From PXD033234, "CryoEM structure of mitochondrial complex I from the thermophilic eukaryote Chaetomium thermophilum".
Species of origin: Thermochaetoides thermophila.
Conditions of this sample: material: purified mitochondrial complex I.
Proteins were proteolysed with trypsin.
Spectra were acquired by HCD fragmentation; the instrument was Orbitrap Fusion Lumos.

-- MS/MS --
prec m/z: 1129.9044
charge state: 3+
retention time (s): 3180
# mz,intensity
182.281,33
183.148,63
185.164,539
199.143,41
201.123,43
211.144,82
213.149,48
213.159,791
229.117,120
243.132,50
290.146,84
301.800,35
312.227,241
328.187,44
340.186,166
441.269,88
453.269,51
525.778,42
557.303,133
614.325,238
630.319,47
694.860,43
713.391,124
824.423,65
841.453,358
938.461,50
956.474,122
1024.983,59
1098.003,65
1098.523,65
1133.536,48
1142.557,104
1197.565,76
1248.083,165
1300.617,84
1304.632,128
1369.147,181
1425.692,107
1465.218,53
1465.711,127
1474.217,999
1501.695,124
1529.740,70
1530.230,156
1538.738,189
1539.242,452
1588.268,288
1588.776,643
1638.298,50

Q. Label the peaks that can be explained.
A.
y27^2+ 1474.217
b2 213.159
y29^2+ M+1 1588.776
a2 185.164
y28^2+ M+1 1539.242
y8 841.453
y29^2+ 1588.268
b3 312.227
y6 614.325
y28^2+ 1538.738
y25^2+ 1369.147
int. EPL 340.186
y23^2+ 1248.083
y28-NH3^2+ 1530.230
y5 557.303
y24^2+ 1304.632
y27-NH3^2+ 1465.711
y7 713.391
y15 1501.695
y9 956.474
int. VE 229.117
y26^2+ 1425.692
y10 1142.557
b4 441.269
y12 1300.617
y2 290.146
int. PL 211.144
y22^2+ 1197.565
y28-H2O^2+ 1529.740
y8-NH3 824.423
y20^2+ 1098.003
int. PL-CO 183.148
y27-H2O^2+ 1465.218
int. PLEL 453.269
int. LE 243.132
y9-H2O 938.461
y21^2+ 1133.536
int. VVE 328.187
int. VE-CO 201.123
int. VV 199.143

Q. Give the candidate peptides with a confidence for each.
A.
1. IVVEPLELTQAFRNFEGGSSAWDQVGPGIDR: 99%

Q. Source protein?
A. NADH-ubiquinone oxidoreductase 30.4 kDa subunit-like protein (CTHT_0043400, G0S8U1, Chaetomium thermophilum), residues 243 to 273.

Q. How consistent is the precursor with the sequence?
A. That is an error of +0.5 ppm, since the calculated m/z is 1129.9038.